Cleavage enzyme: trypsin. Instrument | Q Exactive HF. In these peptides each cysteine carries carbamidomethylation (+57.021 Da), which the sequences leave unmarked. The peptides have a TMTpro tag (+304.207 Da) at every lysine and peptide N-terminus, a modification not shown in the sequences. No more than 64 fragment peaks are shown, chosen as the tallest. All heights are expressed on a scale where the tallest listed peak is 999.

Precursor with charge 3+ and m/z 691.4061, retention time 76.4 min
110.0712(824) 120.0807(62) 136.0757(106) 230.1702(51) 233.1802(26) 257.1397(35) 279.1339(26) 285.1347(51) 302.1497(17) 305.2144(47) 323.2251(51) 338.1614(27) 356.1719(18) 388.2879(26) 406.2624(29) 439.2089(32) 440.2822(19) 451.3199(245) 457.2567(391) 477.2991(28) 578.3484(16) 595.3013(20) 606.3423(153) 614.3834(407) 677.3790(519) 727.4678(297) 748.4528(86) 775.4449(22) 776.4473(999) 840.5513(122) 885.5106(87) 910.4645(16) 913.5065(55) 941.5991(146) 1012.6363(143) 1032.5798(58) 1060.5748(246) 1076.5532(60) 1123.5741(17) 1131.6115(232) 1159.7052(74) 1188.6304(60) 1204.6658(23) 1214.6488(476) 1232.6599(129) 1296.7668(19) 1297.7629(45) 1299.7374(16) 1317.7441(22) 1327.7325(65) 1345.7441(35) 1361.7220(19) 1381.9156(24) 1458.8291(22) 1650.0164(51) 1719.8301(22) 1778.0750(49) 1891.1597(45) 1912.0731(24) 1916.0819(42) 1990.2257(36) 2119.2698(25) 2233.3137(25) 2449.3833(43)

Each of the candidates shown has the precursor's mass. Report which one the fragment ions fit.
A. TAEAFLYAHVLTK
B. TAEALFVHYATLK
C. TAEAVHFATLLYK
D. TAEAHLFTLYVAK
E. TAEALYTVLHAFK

C, that is, TAEAVHFATLLYK. Count of matched b and y ions: 5 for A, 5 for B, 20 for C, 5 for D and 5 for E.

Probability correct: 0.99
Assignments: b5 (776.45), Imm-H (110.07), b4 (677.38), b9-H2O (1214.65), y2 (614.38), b6++ (457.26), y3 (727.47), b7 (1060.57), y1 (451.32), b8 (1131.61), b3 (606.34), y5 (941.60), y6 (1012.64), b9 (1232.66), y4 (840.55), Imm-Y (136.08), a6 (885.51), a5 (748.45), y7 (1159.71), b10-H2O (1327.73), Imm-F (120.08), a7 (1032.58), b6 (913.51), internal-HF (285.13), tag ion (305.21), b10 (1345.74), internal-HF-CO (257.14), b1 (406.26), b2 (477.30), a9 (1204.67), b11 (1458.83), a10 (1317.74), y8 (1296.77), internal-HFA (356.17), a3 (578.35)